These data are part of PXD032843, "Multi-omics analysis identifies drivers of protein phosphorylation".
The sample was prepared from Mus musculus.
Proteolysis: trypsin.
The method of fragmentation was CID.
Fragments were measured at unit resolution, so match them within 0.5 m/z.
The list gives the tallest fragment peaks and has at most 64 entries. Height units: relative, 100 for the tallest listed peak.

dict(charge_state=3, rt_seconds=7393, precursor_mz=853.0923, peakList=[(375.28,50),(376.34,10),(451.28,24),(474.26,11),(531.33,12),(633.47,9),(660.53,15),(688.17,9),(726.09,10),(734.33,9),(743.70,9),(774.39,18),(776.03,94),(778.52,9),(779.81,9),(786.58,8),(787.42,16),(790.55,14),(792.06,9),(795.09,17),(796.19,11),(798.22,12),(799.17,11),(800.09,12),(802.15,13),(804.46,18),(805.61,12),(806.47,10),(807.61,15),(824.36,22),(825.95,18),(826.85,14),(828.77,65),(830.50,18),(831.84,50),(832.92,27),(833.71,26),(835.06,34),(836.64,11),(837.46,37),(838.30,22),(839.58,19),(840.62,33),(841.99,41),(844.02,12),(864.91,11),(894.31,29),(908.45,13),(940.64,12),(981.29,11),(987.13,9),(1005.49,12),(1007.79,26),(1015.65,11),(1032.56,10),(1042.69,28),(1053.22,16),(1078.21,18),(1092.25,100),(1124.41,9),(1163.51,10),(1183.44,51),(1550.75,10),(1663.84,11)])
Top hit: (tmtpro)-AVAEVEEMC(cam)NILSM(ox)EGVTVR, probable
Modified residues: a TMTpro tag on the N-terminus, carbamidomethylation on C9 and oxidation on M14
Elemental formula: C100[13C]7H182N26[15N]2O37S3
Theoretical neutral mass: 2556.2558 Da
Bonds covered: 10 of 19
Organism: Mus musculus
Neutral mass: 2556.255 Da
Stretches of unproven order: A1-V5, C9-I11, T18-R20
Assigned peaks:
ion	m/z
b17^2	1092.25
b11^2	776.03
b19-H2O^2	1183.44
y3	375.28
y8	894.31
b16^2	1042.69
b5	774.39
y6	660.53
y7	807.61
b14-H2O^2	940.64
y5	531.33
b12	1663.84
y4	474.26
b7	1032.56
b8	1163.51
b11	1550.75